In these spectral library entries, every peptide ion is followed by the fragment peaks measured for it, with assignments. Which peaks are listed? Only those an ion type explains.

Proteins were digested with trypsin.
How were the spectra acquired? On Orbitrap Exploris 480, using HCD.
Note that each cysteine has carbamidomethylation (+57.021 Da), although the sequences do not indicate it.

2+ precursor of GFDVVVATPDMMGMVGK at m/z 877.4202
120.081 ... 74.6 <immonium F>
129.102 ... 50.3 <y1-H2O>
130.086 ... 9.6 <y1-NH3>
143.118 ... 6.6 <internal-VA-CO>
147.113 ... 15.1 <y1>
157.097 ... 5.5 <internal-VG>
171.113 ... 8.5 <internal-VA>
171.149 ... 11.7 <internal-VV-CO>
177.102 ... 23.4 <a2>
186.124 ... 5.2 <y2-H2O>
187.108 ... 20.5 <y2-NH3>
199.144 ... 14.8 <internal-VV>
204.134 ... 13.4 <y2>
205.097 ... 26.3 <b2>
213.087 ... 9.2 <internal-PD>
215.103 ... 10.9 <internal-DV>
263.104 ... 10.0 <internal-FD>
303.203 ... 11.4 <y3>
314.171 ... 10.2 <internal-DVV>
320.124 ... 100.0 <b3>
344.126 ... 7.7 <internal-PDM>
391.197 ... 33.7 <a4>
419.193 ... 55.2 <b4>
434.244 ... 8.6 <y4>
475.166 ... 5.5 <internal-PDMM>
490.264 ... 19.6 <a5>
491.266 ... 24.8 <y5>
500.249 ... 5.3 <b5-H2O>
518.261 ... 27.5 <b5>
622.305 ... 12.1 <y6>
663.229 ... 14.1 <internal-PDMMGM>
753.344 ... 14.7 <y7>
965.424 ... 54.2 <y9>
1066.470 ... 31.3 <y10>
1137.508 ... 39.4 <y11>
1218.568 ... 6.0 <y12-H2O>
1236.579 ... 33.3 <y12>
1335.649 ... 14.6 <y13>
Probability correct: 99%

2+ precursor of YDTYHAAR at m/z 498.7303
110.071 ... 19.6 <immonium H>
112.087 ... 1.2 <immonium R-NH3>
136.076 ... 100.0 <immonium Y>
158.092 ... 2.5 <y1-NH3>
175.119 ... 16.9 <y1>
189.087 ... 1.9 <internal-DT-CO>
209.104 ... 4.8 <internal-HA>
217.082 ... 2.7 <internal-DT>
227.630 ... 23.7 <y4 2+>
229.130 ... 1.2 <y2-NH3>
237.124 ... 9.9 <internal-TY-CO>
246.156 ... 6.7 <y2>
251.103 ... 17.6 <a2>
265.118 ... 1.1 <internal-TY>
273.135 ... 1.5 <internal-YH-CO>
279.098 ... 29.4 <b2>
300.166 ... 1.7 <y3-NH3>
301.131 ... 4.6 <internal-YH>
309.162 ... 11.2 <y5 2+>
317.193 ... 29.6 <y3>
350.680 ... 4.7 <y6-H2O 2+>
359.686 ... 13.7 <y6 2+>
362.135 ... 7.9 <b3-H2O>
372.166 ... 1.4 <internal-YHA>
380.145 ... 8.6 <b3>
384.166 ... 1.7 <internal-TYH-H2O>
402.177 ... 4.0 <internal-TYH>
408.193 ... 5.0 <y7-H2O 2+>
417.199 ... 15.0 <y7 2+>
436.239 ... 1.0 <y4-H2O>
437.226 ... 5.8 <y4-NH3>
454.252 ... 57.0 <y4>
473.214 ... 1.4 <internal-TYHA>
489.725 ... 3.1 <precursor-H2O 2+>
490.217 ... 4.3 <precursor-NH3 2+>
517.205 ... 2.4 <internal-DTYH>
600.288 ... 2.2 <y5-NH3>
617.315 ... 32.1 <y5>
652.272 ... 2.6 <a5>
680.267 ... 1.1 <b5>
700.353 ... 1.4 <y6-H2O>
701.342 ... 2.7 <y6-NH3>
718.363 ... 40.6 <y6>
751.311 ... 1.2 <b6>
815.379 ... 4.5 <y7-H2O>
833.390 ... 36.5 <y7>
Probability correct: 99%

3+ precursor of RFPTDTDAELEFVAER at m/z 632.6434
112.087 ... 2.7 <immonium R-NH3>
120.081 ... 49.5 <immonium F>
143.118 ... 4.6 <internal-VA-CO>
158.092 ... 5.2 <y1-NH3>
159.076 ... 4.0 <internal-DA-CO>
171.113 ... 3.7 <internal-VA>
173.092 ... 4.9 <internal-AE-CO>
175.119 ... 36.9 <y1>
187.071 ... 4.3 <internal-DA>
189.087 ... 3.0 <internal-TD-CO>
199.071 ... 4.0 <internal-TD-H2O>
201.087 ... 16.4 <internal-AE>
215.139 ... 26.5 <internal-EL-CO>
217.082 ... 8.7 <internal-TD>
219.149 ... 8.7 <internal-FV-CO>
225.124 ... 3.4 <internal-EL-H2O>
243.134 ... 17.1 <internal-EL>
247.144 ... 4.2 <internal-FV>
249.124 ... 3.4 <internal-EF-CO>
276.182 ... 2.6 <a2>
277.119 ... 4.2 <internal-EF>
287.134 ... 4.6 <y2-NH3>
300.153 ... 3.4 <b5-H2O 2+>
304.161 ... 9.3 <y2>
304.177 ... 8.6 <b2>
316.114 ... 3.5 <internal-DAE>
350.674 ... 5.8 <b6-H2O 2+>
358.173 ... 10.2 <y3-NH3>
359.679 ... 2.8 <b6 2+>
375.199 ... 41.1 <y3>
390.203 ... 3.1 <internal-LEF>
408.188 ... 6.5 <b7-H2O 2+>
417.192 ... 5.5 <b7 2+>
443.705 ... 3.1 <b8-H2O 2+>
452.711 ... 7.2 <b8 2+>
457.240 ... 2.7 <y4-NH3>
474.267 ... 43.4 <y4>
502.277 ... 8.3 <b4>
517.233 ... 6.9 <b9 2+>
530.208 ... 2.9 <internal-PTDTD>
617.304 ... 37.8 <b5>
621.335 ... 100.0 <y5>
700.341 ... 5.4 <b6-H2O>
718.352 ... 9.1 <b6>
732.367 ... 11.7 <y6-H2O>
750.377 ... 90.3 <y6>
815.368 ... 3.9 <b7-H2O>
816.355 ... 3.6 <b7-NH3>
833.378 ... 82.7 <b7>
863.461 ... 46.4 <y7>
876.421 ... 4.3 <a8>
904.414 ... 38.6 <b8>
974.495 ... 5.4 <y8-H2O>
992.505 ... 17.6 <y8>
1005.460 ... 19.3 <a9>
1015.446 ... 5.1 <b9-H2O>
1033.457 ... 97.7 <b9>
1063.541 ... 6.0 <y9>
1118.547 ... 4.6 <a10>
1146.542 ... 9.5 <b10>
1247.588 ... 3.0 <a11>
1275.584 ... 13.2 <b11>
Probability correct: 99%

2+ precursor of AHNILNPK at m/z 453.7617
110.071 ... 40.6 <immonium H>
129.102 ... 100.0 <y1-H2O>
130.086 ... 16.2 <y1-NH3>
147.113 ... 27.8 <y1>
181.108 ... 10.0 <a2>
209.103 ... 27.5 <b2>
226.155 ... 2.9 <y2-H2O>
244.166 ... 17.8 <y2>
306.120 ... 3.2 <b3-NH3>
323.146 ... 4.9 <b3>
341.184 ... 2.8 <y3-NH3>
341.219 ... 3.3 <internal-NIL>
358.208 ... 4.6 <y3>
418.244 ... 8.7 <y7 2+>
444.755 ... 8.3 <precursor-H2O 2+>
471.292 ... 3.1 <y4>
478.278 ... 1.7 <internal-HNIL>
584.377 ... 2.7 <y5>
698.419 ... 13.5 <y6>
Probability correct: 99%